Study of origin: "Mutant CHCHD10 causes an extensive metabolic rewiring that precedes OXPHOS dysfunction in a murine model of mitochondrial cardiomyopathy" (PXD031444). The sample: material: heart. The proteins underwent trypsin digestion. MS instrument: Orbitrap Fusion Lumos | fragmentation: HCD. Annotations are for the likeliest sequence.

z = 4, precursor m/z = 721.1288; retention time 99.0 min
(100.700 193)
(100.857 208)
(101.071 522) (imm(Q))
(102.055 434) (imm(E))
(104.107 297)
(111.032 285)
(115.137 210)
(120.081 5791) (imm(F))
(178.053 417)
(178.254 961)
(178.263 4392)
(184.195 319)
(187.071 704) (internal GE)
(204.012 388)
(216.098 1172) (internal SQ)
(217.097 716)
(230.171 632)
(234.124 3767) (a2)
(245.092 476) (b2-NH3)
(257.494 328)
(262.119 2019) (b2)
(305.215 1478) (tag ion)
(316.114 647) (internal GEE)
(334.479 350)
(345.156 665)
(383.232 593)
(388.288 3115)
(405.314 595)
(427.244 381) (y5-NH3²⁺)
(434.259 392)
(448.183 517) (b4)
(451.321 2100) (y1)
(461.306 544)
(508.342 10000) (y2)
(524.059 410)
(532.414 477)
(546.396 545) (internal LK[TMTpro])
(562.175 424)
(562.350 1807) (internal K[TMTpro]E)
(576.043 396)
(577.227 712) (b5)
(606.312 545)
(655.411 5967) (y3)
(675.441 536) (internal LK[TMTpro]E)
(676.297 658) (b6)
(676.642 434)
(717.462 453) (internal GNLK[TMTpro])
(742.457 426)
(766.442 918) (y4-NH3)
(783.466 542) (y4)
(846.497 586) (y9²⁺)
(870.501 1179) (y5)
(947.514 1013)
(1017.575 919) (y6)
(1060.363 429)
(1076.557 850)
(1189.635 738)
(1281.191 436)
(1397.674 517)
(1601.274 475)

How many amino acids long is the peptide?
Its length is 20 residues.

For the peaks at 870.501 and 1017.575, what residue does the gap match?
Gap of 147.074 observed, consistent with residue mass 147.068 for phenylalanine (F).

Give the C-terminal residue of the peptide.
K = lysine.

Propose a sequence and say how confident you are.
NFGEEVDDGNLK[TMTpro]ELFSQFGK[TMTpro]
Probability: 99%

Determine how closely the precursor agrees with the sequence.
Expected m/z 721.1270; deviation +2.4 ppm.

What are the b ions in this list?
b2, b4, b5 and b6.

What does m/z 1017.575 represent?
You are looking at y6 at m/z 1017.575, which corresponds to the last 6 residues (FSQFGK), charge 1+.

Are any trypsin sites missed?
The chain stayed uncut after K12, which makes 1.